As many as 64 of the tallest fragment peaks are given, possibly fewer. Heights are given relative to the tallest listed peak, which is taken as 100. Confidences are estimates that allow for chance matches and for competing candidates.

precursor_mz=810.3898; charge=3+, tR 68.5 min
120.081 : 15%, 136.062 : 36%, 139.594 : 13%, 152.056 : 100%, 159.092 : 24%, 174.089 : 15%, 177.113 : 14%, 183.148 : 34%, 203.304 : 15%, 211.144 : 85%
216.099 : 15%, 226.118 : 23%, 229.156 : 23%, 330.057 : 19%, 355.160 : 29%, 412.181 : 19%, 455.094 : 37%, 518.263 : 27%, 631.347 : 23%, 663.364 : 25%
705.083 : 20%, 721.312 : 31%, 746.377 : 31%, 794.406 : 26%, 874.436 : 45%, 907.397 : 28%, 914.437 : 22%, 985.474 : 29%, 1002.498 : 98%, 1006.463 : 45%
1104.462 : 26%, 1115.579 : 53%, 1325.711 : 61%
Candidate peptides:
  AS[+79.9663]PEPQEWVPIIQQDIQSQR - high
Modified residues: phosphorylation on S2; Elemental formula: C103H162N29O37P; Share of listed intensity explained: 66%; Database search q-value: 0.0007; Source protein: Isoform 4 of Large proline-rich protein BAG6 (BAG6, P46379-4); Position in protein: 831-850; Taxon: Homo sapiens; Neutral mass: 2428.148 Da
Marked peaks:
immonium W: 159.092
internal PI-28: 183.148
internal PI: 211.144
internal QS: 216.099
internal PQ: 226.118
internal EPQ: 355.160
y4: 518.263
y5: 631.347
y11^2: 663.364
b7-98: 721.312
y6: 746.377
y7: 874.436
b8-98: 907.397
y8-17: 985.474
y8: 1002.498
b9-98: 1006.463
b9: 1104.462
y9: 1115.579
y11: 1325.711

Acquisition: Sample: Homo sapiens. Sample details: material: cancer cell line. Digested with trypsin. Which instrument? Q Exactive Plus.